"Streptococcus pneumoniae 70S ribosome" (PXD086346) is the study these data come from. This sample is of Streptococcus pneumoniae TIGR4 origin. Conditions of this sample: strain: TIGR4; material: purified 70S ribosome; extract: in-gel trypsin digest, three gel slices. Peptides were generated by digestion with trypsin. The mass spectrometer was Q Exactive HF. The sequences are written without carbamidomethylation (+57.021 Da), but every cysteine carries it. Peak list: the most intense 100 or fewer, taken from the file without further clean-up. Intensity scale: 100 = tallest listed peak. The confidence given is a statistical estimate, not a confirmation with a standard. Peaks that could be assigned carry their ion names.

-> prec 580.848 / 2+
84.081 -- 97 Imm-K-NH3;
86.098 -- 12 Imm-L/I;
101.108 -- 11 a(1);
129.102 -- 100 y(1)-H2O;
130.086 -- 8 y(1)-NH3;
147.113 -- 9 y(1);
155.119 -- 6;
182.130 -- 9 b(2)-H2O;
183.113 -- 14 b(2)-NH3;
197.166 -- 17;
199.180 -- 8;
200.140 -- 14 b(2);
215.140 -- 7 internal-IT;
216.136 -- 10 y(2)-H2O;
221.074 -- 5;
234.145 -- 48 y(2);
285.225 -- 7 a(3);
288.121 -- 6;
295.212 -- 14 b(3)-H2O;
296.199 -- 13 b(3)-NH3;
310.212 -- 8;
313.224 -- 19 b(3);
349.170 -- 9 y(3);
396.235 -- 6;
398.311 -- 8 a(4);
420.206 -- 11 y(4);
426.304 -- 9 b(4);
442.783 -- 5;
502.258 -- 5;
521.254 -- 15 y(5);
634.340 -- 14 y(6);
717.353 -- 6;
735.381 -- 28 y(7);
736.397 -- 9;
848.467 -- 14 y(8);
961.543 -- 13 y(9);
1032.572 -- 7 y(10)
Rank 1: KAIITLTADSK
Estimated probability: 0.99
Mods: none
Molecular formula: C51H93N13O17
Theoretical neutral mass: 1159.6812 Da
Matched intensity: 87%
Backbone bonds with an ion: 10 of 10
Protein: Large ribosomal subunit protein uL23 (rplW, Q97SV3)
Stretches of unproven order: none